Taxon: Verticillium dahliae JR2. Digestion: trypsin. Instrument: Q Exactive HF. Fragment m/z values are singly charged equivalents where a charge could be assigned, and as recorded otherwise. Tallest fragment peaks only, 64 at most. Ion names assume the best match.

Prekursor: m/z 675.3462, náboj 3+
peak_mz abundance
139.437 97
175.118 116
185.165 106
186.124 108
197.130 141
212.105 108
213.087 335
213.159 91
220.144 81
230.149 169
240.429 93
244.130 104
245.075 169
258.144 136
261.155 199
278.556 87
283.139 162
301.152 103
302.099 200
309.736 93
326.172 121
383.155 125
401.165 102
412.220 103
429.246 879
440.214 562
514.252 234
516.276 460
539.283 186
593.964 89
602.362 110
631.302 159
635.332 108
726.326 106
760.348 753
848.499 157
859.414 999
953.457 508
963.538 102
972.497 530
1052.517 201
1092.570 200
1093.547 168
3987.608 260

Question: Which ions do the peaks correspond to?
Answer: y2 +NK 261.155, y4 +PA 429.246, y5 +S 516.276, y6 +D 631.302, y7 +E 760.348, y8 +V 859.414, y9 +L 972.497, b4 401.165, b5 +I 514.252, b7 +PD 726.326, b9 +LN 953.457, b10 +V 1052.517, y4-NH3 412.220, b4-H2O 383.155, a3 244.130, int(VL-CO) 185.165, int(PD) 213.087, int(VL) 213.159, int(DE) 245.075, int(PAN) 283.139, int(GDE) 302.099, int(IPD) 326.172, int(PDLN) 440.214, int(PDLNV) 539.283

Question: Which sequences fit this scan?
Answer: VGDEIPDLNVLVEDSPANK
How sure: near certain

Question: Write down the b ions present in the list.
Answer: b4, b5, b7, b9 and b10.

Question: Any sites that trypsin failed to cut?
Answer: No, none.